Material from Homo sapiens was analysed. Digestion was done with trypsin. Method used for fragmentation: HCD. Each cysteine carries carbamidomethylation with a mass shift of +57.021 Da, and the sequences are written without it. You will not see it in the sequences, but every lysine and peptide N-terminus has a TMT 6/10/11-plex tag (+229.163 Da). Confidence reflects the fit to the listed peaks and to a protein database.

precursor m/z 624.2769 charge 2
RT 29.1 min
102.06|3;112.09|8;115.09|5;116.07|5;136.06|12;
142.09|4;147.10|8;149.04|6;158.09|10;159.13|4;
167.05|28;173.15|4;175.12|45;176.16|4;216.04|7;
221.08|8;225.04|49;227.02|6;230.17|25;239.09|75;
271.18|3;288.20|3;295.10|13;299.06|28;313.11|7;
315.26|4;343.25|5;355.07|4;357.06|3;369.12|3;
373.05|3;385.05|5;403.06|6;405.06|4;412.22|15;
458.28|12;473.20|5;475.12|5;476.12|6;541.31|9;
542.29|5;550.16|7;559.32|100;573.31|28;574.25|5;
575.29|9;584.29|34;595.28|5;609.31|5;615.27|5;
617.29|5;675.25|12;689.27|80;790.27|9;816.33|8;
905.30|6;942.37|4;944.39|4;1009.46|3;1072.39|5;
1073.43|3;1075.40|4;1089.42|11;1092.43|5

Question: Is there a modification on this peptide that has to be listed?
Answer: Affirmative: phosphorylation on Y4.

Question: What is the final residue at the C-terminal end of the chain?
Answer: R, arginine.

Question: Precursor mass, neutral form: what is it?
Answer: Computed: 1246.539 Da. Method: (m/z − 1.00728) × 2.

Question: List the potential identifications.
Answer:
  LDDY[Phospho]QER (confidence 99%)

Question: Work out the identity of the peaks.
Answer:
175.12  y1
573.31  b3
230.17  whole tag
458.28  b2
675.25  y4
158.09  y1-NH3
575.29  p-H3PO4^2
790.27  y5
112.09  imm(R-NH3)
816.33  b4
216.04  imm(Y(ph))
905.30  y6
343.25  b1
615.27  p-H2O^2
315.26  a1
944.39  b5
1073.43  b6
102.06  imm(E)

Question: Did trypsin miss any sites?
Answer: Missed sites: 0.

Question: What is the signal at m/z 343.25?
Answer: At m/z 343.25: b1, corresponding to the first residue (L), charge 1+.

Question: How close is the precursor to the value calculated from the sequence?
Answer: Taking 624.2790 as the calculated m/z, the error equals -3.3 ppm.

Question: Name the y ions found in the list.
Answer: y1, y4, y5 and y6.